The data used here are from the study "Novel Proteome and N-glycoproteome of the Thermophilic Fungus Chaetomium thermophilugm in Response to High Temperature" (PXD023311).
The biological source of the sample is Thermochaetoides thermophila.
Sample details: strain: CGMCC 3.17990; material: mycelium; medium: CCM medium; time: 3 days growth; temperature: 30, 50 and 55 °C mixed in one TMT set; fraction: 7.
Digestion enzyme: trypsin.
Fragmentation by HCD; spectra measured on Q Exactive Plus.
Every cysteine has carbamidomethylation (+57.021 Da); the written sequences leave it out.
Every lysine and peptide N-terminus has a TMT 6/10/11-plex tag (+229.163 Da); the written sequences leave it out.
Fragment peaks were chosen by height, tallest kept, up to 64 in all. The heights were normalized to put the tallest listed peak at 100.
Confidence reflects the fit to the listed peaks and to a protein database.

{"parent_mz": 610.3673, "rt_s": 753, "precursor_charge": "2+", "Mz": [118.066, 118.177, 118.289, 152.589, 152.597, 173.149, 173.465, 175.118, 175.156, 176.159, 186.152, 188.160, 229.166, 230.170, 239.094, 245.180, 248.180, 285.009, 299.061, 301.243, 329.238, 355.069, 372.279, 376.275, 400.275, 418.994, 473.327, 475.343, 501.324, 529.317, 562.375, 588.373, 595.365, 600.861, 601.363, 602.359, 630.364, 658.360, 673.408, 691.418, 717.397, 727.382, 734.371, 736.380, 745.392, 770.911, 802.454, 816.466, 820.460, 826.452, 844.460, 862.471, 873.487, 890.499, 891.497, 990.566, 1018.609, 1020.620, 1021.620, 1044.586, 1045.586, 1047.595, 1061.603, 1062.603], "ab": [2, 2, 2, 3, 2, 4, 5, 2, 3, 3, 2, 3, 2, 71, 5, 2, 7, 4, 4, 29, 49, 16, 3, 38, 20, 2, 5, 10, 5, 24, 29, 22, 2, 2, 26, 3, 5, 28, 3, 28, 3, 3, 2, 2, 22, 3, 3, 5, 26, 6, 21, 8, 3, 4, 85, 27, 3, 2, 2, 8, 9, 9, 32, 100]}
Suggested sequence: VAEESVK (0.99)
Mass error: -2.0 ppm
Explained intensity: 63%
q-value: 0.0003
Neutral mass: 1218.720 Da
Order not shown by the fragments: none
Peak labels:
y1	376.275
y2	475.343
y3	562.375
y4	691.418
y5	820.460
y6	891.497
b1	329.238
b2	400.275
b3	529.317
b4	658.360
b5	745.392
b6	844.460
y4-H2O	673.408
y5-H2O	802.454
y6-H2O	873.487
b5-H2O	727.382
b6-H2O	826.452
a1	301.243
a2	372.279
a3	501.324
a4	630.364
a5	717.397
a6	816.466
p-H2O²⁺	601.363
cleaved tag	230.170